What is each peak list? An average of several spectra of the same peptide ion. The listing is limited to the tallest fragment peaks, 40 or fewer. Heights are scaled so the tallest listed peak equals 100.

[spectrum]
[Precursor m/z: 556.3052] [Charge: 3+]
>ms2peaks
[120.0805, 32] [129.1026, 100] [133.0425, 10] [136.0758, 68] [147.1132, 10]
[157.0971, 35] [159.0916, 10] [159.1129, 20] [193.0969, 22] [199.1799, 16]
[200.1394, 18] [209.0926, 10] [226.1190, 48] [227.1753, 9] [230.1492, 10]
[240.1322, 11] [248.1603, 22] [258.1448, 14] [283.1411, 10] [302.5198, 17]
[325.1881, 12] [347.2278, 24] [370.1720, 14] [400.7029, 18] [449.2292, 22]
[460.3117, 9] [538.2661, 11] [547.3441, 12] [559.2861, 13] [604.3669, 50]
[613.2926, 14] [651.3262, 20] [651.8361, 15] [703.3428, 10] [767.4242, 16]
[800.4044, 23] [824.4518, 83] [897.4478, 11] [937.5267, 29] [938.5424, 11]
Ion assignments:
| m/z | ion |
|---|---|
| 129.10 | a2 |
| 136.08 | immonium Y |
| 147.11 | y1 |
| 157.10 | b2 |
| 226.12 | b3-H2O |
| 230.15 | y2-H2O |
| 240.13 | int GSI-H2O |
| 248.16 | y2 |
| 258.14 | int GSI |
| 325.19 | b4-H2O |
| 347.23 | y3 |
| 460.31 | y4 |
| 547.34 | y5 |
| 604.37 | y6 |
| 613.29 | b8-H2O |
| 767.42 | y7 |
| 824.45 | y8 |
| 937.53 | y9 |
| 938.54 | y9 iso1 |
ID: GVSVGSGSVIGYGSIVTK (99%)
PTMs: none | Molecular formula: C73H123N19O25 | Calculated mass: 1665.8938 Da | Bond coverage: 10 of 17 | Stretches of unproven order: G1-V2, S3-V9

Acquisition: The biological material was derived from Escherichia coli. Ions fragmented via HCD.